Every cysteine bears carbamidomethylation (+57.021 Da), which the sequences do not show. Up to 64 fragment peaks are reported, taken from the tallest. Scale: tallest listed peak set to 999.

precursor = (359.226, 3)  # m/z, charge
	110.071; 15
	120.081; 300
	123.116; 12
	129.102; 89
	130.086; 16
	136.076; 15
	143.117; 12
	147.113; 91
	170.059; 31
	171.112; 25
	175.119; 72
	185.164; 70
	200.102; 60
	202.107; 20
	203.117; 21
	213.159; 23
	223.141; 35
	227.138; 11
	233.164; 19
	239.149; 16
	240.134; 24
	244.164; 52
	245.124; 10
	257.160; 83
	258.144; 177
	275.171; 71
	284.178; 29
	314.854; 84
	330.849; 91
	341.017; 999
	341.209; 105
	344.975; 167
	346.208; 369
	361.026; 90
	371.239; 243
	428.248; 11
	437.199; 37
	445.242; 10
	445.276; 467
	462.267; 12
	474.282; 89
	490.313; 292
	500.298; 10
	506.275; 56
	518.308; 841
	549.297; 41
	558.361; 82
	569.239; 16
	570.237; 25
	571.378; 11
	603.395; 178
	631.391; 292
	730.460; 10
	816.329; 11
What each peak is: immonium F (120.081), y_1-H2O (129.102), y_1-NH3 (130.086), int(VA-CO) (143.117), y_1 (147.113), int(VA) (171.112), int(LV-CO) (185.164), int(AQ) (200.102), int(LV) (213.159), y_4^2 (223.141), y_2-H2O (257.160), y_2-NH3 (258.144), y_2 (275.171), y_3 (346.208), b_3 (371.239), y_4-NH3 (428.248), y_4 (445.276), a_4 (490.313), b_4-H2O (500.298), b_4 (518.308), y_5 (558.361), a_5 (603.395), b_5 (631.391), b_6 (730.460)
Hits:
1. RLTFLVAQK | 99%
Modified residues: none
Calculated mass: 1074.6550 Da
Explained intensity: 64%
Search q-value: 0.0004
From protein: Acetyl-CoA carboxylase 1 (Acaca, Q5SWU9)
Organism: Mus musculus

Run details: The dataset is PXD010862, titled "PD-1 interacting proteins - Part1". Taxonomy: Mus musculus. Protease used: trypsin. What were the spectra measured on? Orbitrap Fusion Lumos. Fragment peaks have been charge-reduced to 1+ wherever their charge could be determined.